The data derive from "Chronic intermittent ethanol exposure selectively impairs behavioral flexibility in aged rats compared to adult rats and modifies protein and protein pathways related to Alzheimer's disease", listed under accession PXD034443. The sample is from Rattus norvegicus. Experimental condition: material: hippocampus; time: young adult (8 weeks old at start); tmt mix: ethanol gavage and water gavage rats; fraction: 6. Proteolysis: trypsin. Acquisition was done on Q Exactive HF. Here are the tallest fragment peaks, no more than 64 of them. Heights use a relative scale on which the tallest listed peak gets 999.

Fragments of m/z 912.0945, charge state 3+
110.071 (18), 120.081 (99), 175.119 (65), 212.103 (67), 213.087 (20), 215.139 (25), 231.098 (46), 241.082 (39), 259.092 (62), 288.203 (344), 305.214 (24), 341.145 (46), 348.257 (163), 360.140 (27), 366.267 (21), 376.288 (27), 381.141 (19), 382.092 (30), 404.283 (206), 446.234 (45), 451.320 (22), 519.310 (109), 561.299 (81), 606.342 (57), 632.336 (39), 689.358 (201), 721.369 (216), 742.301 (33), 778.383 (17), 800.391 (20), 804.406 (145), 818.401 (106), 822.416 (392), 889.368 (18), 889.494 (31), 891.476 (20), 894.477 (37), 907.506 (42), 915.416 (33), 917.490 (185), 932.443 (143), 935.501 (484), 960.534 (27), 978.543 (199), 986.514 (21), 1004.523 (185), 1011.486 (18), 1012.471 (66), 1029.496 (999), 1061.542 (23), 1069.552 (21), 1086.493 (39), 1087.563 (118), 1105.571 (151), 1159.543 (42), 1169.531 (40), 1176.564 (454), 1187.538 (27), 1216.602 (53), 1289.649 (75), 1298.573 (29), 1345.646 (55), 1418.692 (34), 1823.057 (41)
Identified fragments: 175.119 = y1; 288.203 = y2; 561.299 = y5; 632.336 = y6; 689.358 = y7; 818.401 = y8; 932.443 = y9; 1029.496 = y10; 1176.564 = y11; 1289.649 = y12; 1418.692 = y13; 404.283 = b1; 519.310 = b2; 606.342 = b3; 721.369 = b4; 822.416 = b5; 935.501 = b6; 1086.493 = b7; 1187.538 = b8; 800.391 = y8-H2O; 915.416 = y9-NH3; 1011.486 = y10-H2O; 1012.471 = y10-NH3; 1159.543 = y11-NH3; 804.406 = b5-H2O; 917.490 = b6-H2O; 1169.531 = b8-H2O; 1298.573 = b9-H2O; 376.288 = a1; 907.506 = a6; 212.103 = internal-PN; 213.087 = internal-TE-H2O; 215.139 = internal-TL; 231.098 = internal-TE; 241.082 = internal-EE-H2O; 259.092 = internal-EE; 341.145 = internal-PNE; 360.140 = internal-TEE; 382.092 = internal-C[Trioxidation]TE; 120.081 = imm. F; 305.214 = tag ion
Candidate sequences:
1. [TMTpro]-VDSDTLC[Trioxidation]TEEIFPNEGAGTDLR - good, 90%
Chemical formula: C107[13C]7H181N27[15N]2O46S | Theoretical neutral mass: 2733.2612 Da | Precursor mass error: +0.2 ppm | Cleavages seen: 19 of 21 | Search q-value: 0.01 | Species: Rattus norvegicus | Stretches of unproven order: G18-D20